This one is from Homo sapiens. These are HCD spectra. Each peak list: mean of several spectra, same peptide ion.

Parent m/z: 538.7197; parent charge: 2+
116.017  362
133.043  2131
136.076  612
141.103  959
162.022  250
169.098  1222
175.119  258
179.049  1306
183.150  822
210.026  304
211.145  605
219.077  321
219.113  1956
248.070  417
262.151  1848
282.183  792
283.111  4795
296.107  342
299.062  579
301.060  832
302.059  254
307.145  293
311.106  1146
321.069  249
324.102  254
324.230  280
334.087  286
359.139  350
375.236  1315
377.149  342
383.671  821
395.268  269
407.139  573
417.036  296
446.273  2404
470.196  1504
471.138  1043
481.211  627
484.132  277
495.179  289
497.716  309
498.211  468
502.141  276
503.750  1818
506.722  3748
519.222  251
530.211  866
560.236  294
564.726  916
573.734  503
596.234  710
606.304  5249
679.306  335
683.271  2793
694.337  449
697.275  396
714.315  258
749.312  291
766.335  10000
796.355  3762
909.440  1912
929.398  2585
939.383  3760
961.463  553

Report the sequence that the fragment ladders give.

Precursor m/z = 538.7197, charge = 2+, neutral mass = 1075.425 Da.

We read the y series from the C-terminus, starting from water plus a proton (19.018):
y2 262.151: +243.133 = tentatively D + K, or R + S, order unknown
y3 375.236: +113.085 = L/I
y4 446.273: +71.037 = A
y? 606.304: +160.031 = tentatively C + G, order unknown
y? 766.335: +160.031 = tentatively C + G, order unknown
y? 929.398: +163.063 = Y
Delta (MH+ - last y): 147.03 = M(+15.99)

With a proton (1.007) as the starting point, the b ladder from the N-terminus reads:
b2 311.106: +310.099 = tentatively M(+15.99) + Y, order unknown
b? 471.138: +160.032 = tentatively C + G, order unknown

So far the sequence reads M[Oxidation]Y[gap 160.032][gap 160.031]AL[gap 243.133], with masses in place of the unread parts. Each L may be isoleucine.

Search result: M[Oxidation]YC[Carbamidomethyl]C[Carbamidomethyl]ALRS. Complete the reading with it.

160.032: C[Carbamidomethyl], 160.031 by calculation
160.031: C[Carbamidomethyl], 160.031 by calculation
243.133: RS, 243.133 by calculation
The whole peptide comes to 1075.425 Da, against 1075.425 measured.

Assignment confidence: 0.99
Assignments:
* 133.043 = imm C(cam)
* 136.076 = imm Y
* 262.151 = y2
* 283.111 = a2
* 296.107 = internal-YC[Carbamidomethyl]-CO
* 311.106 = b2
* 321.069 = internal-C[Carbamidomethyl]C[Carbamidomethyl]
* 324.102 = internal-YC[Carbamidomethyl]
* 375.236 = y3
* 383.671 = y6(2+)
* 407.139 = b3-CH4SO
* 446.273 = y4
* 471.138 = b3
* 484.132 = internal-YC[Carbamidomethyl]C[Carbamidomethyl]
* 506.722 = prec-CH4SO(2+)
* 530.211 = prec-NH3(2+)
* 606.304 = y5
* 749.312 = y6-NH3
* 766.335 = y6
* 929.398 = y7